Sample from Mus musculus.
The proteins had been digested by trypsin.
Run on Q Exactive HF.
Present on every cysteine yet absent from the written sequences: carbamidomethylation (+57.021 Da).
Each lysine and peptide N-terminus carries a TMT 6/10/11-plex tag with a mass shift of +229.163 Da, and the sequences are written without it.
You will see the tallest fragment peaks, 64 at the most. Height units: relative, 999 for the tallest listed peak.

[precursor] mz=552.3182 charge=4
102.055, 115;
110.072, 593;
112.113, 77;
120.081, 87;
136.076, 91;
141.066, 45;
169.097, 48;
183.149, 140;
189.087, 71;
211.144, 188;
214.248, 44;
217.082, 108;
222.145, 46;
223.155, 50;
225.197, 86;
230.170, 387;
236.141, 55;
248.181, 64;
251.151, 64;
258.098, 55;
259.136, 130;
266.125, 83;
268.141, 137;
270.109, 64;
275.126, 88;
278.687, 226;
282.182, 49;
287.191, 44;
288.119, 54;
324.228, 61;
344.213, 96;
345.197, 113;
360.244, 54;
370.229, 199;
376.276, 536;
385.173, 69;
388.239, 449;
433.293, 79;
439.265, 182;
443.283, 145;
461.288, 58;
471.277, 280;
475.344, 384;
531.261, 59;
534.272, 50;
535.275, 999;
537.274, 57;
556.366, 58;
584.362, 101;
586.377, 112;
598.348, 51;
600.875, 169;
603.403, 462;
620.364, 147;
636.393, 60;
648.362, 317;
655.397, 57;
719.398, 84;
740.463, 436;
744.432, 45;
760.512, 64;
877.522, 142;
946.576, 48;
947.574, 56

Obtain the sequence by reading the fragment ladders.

The neutral mass of the precursor (m/z 552.3182, 4+) is 2205.244 Da.

y fragments, read from the C-terminus, starting with one water and one proton (19.018):
y1 376.276: +357.258 = K(+229.16)
y2 475.344: +99.068 = V
y3 603.403: +128.059 = Q
y4 740.463: +137.060 = H
y5 877.522: +137.059 = H
The gap from the last y ion to the whole peptide (MH+) is 1328.73, which corresponds to a gap that this step does not resolve

With a proton (1.007) as the starting point, the b ladder from the N-terminus reads:
b1 287.191: +286.184 = G with the terminal +229.16
b2 388.239: +101.048 = T
b3 535.275: +147.036 = M(+15.99)
b4 648.362: +113.087 = L/I
b5 719.398: +71.036 = A

Given the precursor mass, the b ion at 719.398 and the y ion at 877.522 break bonds that are 610.34 apart: a gap that this step does not resolve

Together the steps give GTM[Oxidation]LA[610.34 Da]HHQVK, with each open stretch written as its mass. Read L as L or I.

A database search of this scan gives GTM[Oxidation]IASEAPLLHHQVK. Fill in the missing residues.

- SEAPLL: calculated 610.333, observed 610.34
The whole peptide comes to 2205.235 Da, against 2205.244 measured.

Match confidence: very strong, 99%
Assignments: 102.06: imm(E); 110.07: imm(H); 169.10: internal AP; 183.15: internal PL-CO; 189.09: internal SE-CO; 211.14: internal PL; 217.08: internal SE; 223.16: internal LH-CO; 230.17: tag ion; 251.15: internal LH; 266.13: internal HQ; 270.11: internal ASE-H2O; 275.13: internal HH; 282.18: internal APL; 287.19: b1; 288.12: internal ASE; 324.23: internal PLL; 360.24: a2; 370.23: b2-H2O; 376.28: y1; 385.17: internal SEAP; 388.24: b2; 439.27: y5^2; 461.29: internal PLLH; 471.28: b3-CH4SO; 475.34: y2; 535.28: b3; 584.36: b4-CH4SO; 586.38: y3-NH3; 598.35: internal PLLHH; 600.88: y8^2; 603.40: y3; 620.36: a4; 636.39: y9^2; 648.36: b4; 655.40: b5-CH4SO; 719.40: b5; 740.46: y4; 744.43: y11^2; 877.52: y5